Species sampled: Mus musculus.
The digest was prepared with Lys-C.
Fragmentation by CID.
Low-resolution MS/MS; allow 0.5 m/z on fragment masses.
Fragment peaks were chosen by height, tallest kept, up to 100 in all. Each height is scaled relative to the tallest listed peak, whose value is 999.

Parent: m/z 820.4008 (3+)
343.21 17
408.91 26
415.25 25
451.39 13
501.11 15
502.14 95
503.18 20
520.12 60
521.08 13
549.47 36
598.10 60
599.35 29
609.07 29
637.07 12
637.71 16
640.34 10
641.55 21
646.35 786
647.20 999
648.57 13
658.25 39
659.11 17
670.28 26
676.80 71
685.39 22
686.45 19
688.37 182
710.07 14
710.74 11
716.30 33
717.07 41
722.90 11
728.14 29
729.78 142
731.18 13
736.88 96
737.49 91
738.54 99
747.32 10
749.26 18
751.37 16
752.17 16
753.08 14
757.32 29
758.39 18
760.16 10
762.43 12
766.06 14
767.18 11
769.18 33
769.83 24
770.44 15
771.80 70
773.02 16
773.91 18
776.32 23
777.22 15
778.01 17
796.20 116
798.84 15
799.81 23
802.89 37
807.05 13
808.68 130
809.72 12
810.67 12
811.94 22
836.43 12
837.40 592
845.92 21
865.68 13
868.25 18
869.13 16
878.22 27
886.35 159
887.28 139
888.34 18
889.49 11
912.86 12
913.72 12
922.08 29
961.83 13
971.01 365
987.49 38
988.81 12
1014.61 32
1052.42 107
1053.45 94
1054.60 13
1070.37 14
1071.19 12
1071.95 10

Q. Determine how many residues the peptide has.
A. 20 residues long.

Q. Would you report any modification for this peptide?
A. Yes. Mods: acetylation on the N-terminus, phosphorylation on T11 and a TMTpro tag on K20.

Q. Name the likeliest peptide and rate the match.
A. [Acetyl]-SSDTSPAVVTT[Phospho]PPPPSMPHK[TMTpro]
Estimated probability: 98%

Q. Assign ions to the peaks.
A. {"685.39": "y3 +PHK[TMTpro]", "408.91": "y4^2 +M", "549.47": "y7^2 +PPS", "646.35": "y9^2 +PP", "736.88": "y10^2 +T[Phospho]", "837.40": "y12^2 +VT", "971.01": "y15^2 +PAV", "647.20": "y15^3", "520.12": "b5", "688.37": "b7 +PA", "987.49": "b10 +VVT", "738.54": "y11-H3PO4^2", "502.14": "b5-H2O", "670.28": "b7-H2O", "729.78": "b15-H3PO4^2", "769.83": "b15-H2O^2", "886.35": "b9 or y13^2", "503.18": "b5-H2O iso1", "521.08": "b5 iso1"}

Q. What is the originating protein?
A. Gamma-adducin (Add3, Q9QYB5), residues 2 to 21.